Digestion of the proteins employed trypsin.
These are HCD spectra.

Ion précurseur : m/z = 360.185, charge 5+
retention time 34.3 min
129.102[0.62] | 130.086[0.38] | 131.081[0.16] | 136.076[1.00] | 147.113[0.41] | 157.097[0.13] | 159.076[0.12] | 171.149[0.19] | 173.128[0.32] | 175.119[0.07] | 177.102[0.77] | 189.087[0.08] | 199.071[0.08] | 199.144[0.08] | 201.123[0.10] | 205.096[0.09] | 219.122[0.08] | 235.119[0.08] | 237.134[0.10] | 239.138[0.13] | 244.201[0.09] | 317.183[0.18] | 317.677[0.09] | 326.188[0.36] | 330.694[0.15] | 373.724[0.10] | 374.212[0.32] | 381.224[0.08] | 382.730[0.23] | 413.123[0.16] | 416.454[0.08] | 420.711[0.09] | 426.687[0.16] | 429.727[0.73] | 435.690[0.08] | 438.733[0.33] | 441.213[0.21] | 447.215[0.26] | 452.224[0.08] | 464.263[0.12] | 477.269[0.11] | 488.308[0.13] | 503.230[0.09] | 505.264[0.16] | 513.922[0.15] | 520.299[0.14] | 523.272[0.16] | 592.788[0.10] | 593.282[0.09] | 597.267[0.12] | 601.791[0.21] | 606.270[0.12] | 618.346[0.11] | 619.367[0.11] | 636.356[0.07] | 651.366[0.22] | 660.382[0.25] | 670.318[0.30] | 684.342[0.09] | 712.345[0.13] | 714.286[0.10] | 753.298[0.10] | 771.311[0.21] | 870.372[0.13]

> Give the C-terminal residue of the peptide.
Lysine, written K.

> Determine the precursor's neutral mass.
It comes to 1795.889 Da, via (m/z − 1.00728) × 5.

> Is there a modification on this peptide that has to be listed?
Yes, list carbamidomethylation on C7.

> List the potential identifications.
VGTTVHC[Carbamidomethyl]DYLNRPHK (firm, 99%)

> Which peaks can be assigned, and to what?
y1 (147.113), y3 (381.224), y5 (651.366), y5(2+) (326.188), y6(2+) (382.730), y7(2+) (464.263), y9(2+) (601.791), y10(2+) (670.318), y10(3+) (447.215), y12(3+) (513.922), b2 (157.097), b8 (870.372), b8(2+) (435.690), y1-NH3 (130.086), y4-NH3 (520.299), y5-NH3(2+) (317.677), y9-H2O(2+) (592.788), y9-NH3(2+) (593.282), b8-H2O(2+) (426.687), a2 (129.102), internal GT-CO (131.081), internal GT (159.076), internal TV-CO (173.128), internal TV (201.123), internal PH (235.119), internal VH (237.134), internal HC[Carbamidomethyl]D (413.123), internal NRPH (505.264), imm(Y) (136.076)

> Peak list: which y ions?
y1, y3, y5, y6, y7, y9, y10 and y12.

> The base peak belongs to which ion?
The peak at m/z 136.076 is the ion imm(Y), which here means the immonium ion of tyrosine.

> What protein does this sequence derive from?
Transcription initiation factor TFIID subunit 1 (TAF1, P21675), residues 1379 to 1393.